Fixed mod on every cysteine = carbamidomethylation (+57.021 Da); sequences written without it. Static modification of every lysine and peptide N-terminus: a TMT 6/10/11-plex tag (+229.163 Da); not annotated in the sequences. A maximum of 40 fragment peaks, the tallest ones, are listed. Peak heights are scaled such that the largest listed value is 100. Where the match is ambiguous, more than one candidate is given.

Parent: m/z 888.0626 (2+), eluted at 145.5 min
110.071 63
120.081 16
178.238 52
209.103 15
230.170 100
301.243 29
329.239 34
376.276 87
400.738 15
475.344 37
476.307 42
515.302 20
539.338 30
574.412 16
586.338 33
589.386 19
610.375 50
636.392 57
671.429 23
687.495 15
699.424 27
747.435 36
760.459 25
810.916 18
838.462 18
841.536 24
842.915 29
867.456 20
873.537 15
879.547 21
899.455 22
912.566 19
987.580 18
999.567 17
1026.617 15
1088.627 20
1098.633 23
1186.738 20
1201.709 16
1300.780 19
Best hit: VFIGNLNTLVVK
Match probability: 0.99
Formula: C78[13C]8H145N17[15N]2O20; Precursor error: -0.9 ppm; Share of listed intensity explained: 47%; Bonds covered: 10 of 11; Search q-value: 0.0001; Species: Felis catus; Observed mass: 1774.111 Da; Stretches of unproven order: G4-N5
Assignments: 376.276 [y1+]; 475.344 [y2+]; 574.412 [y3+]; 687.495 [y4+]; 1186.738 [y9+]; 329.239 [b1+]; 476.307 [b2+]; 589.386 [b3+]; 760.459 [b5+]; 873.537 [b6+]; 987.580 [b7+]; 1088.627 [b8+]; 1201.709 [b9+]; 1300.780 [b10+]; 301.243 [a1+]; 879.547 [parent-NH3++]; 120.081 [immonium F]; 230.170 [tag ion]
Probably co-isolated: VADALTQAVAHM(+15.99)DDLPTAM(+15.99)SALSDLHAYK, charge 4, m/z 887.21; its peaks: 515.302 [b3+]; 539.338 [y2+]; 586.338 [b4+]; 610.375 [y3+]; 699.424 [b5+]; 747.435 [y4+]; 999.567 [b8+]; 1098.633 [b9+]

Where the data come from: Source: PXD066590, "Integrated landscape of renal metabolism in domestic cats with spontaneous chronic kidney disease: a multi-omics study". The sample was obtained from Felis catus. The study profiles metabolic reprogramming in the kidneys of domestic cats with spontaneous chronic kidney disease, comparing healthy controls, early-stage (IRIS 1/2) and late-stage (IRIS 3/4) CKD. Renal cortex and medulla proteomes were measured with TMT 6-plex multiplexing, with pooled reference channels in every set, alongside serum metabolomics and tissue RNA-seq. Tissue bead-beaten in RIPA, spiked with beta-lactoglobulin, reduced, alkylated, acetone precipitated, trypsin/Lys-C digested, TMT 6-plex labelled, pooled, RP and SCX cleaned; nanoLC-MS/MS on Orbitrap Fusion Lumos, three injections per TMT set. The sample: material: kidney medulla. The protease here was trypsin. Instrument | Orbitrap Fusion Lumos.